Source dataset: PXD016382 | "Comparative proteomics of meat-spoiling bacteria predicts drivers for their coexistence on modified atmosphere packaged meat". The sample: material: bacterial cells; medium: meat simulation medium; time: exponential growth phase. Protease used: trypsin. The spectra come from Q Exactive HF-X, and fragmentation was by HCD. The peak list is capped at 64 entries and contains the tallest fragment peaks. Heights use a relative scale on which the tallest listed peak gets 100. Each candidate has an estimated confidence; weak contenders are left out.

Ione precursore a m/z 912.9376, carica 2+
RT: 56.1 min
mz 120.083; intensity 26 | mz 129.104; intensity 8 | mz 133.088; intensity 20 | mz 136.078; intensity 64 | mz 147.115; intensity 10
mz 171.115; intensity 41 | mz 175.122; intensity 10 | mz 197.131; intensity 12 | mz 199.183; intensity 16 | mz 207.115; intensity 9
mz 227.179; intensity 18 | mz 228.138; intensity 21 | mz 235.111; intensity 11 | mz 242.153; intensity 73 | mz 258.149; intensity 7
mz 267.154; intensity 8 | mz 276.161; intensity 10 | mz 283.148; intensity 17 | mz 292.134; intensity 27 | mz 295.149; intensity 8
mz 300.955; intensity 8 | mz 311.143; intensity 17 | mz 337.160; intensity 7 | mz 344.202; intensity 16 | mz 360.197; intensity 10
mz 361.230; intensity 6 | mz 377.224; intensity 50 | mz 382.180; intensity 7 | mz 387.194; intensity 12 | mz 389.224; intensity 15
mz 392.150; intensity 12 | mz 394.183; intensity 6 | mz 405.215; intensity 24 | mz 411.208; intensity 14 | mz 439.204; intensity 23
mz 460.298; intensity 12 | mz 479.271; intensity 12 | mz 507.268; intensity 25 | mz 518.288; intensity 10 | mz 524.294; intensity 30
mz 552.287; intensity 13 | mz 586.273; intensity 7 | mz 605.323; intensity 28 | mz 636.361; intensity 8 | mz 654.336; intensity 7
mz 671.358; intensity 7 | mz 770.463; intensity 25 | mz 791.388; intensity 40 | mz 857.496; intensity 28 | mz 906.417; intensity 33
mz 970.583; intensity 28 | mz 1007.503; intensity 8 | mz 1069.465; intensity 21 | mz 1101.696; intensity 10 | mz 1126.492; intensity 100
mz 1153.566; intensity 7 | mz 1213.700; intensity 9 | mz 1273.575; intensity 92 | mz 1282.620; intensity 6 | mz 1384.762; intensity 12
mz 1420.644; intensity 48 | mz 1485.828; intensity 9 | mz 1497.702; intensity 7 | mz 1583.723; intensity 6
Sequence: LGAYFFGYDGESLEEK
Conf.: 0.99
Other contenders: none
Modified residues: none
Calculated monoisotopic mass: 1823.8254 Da
Taxon: Brochothrix thermosphacta
Residues the ladder does not order: L1-G2, G7-Y8, G10-E11
Peak assignments: 120.083 -> imm. F | 129.104 -> y1-H2O+ | 136.078 -> imm. Y | 147.115 -> y1+ | 171.115 -> b2+ | 207.115 -> AY-CO internal | 235.111 -> AY internal | 242.153 -> b3+ | 258.149 -> y2-H2O+ | 267.154 -> FF-CO internal | 276.161 -> y2+ | 283.148 -> YF-CO internal | 292.134 -> GAY internal | 295.149 -> FF internal | 311.143 -> YF internal | 377.224 -> a4+ | 382.180 -> AYF internal | 387.194 -> y3-H2O+ | 405.215 -> b4+ | 439.204 -> GAYF internal | 518.288 -> y4+ | 524.294 -> a5+ | 552.287 -> b5+ | 605.323 -> y5+ | 791.388 -> y7+ | 906.417 -> y8+ | 1126.492 -> y10+ | 1273.575 -> y11+ | 1420.644 -> b13+ | 1583.723 -> y13+